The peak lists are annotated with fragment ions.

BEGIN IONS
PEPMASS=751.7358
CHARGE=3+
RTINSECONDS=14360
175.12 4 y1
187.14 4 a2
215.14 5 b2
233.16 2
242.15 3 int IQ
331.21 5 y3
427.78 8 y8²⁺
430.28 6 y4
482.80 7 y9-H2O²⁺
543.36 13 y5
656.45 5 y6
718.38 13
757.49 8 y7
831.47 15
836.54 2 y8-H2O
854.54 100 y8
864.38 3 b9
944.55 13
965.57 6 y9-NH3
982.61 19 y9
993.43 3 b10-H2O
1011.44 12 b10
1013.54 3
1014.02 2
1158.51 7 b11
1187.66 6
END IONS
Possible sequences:
- LTGADYDAGFFIQPTILVGVR, 0.99
PTMs: none
Source protein: Aldehyde dehydrogenase (aldA, Q88K06)
Residues: 370-390
Organism: Pseudomonas putida
Measured neutral mass: 2252.186 Da
Another precursor seems to contribute: ALMGWLLSQAGSIR/2 at m/z 751.91, with y7 718.38, y8 831.47, y9 944.55, y11 1187.66

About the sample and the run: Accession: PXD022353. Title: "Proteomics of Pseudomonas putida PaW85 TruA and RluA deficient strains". Species of origin: Pseudomonas putida KT2440. Experimental condition: strain: PaW85 (KT2440 isogenic); material: whole cells; genotype: rluA deletion; medium: M9 glucose + casamino acids; time: mid-log phase. Enzyme used for proteolysis: trypsin. The instrument was LTQ Orbitrap XL.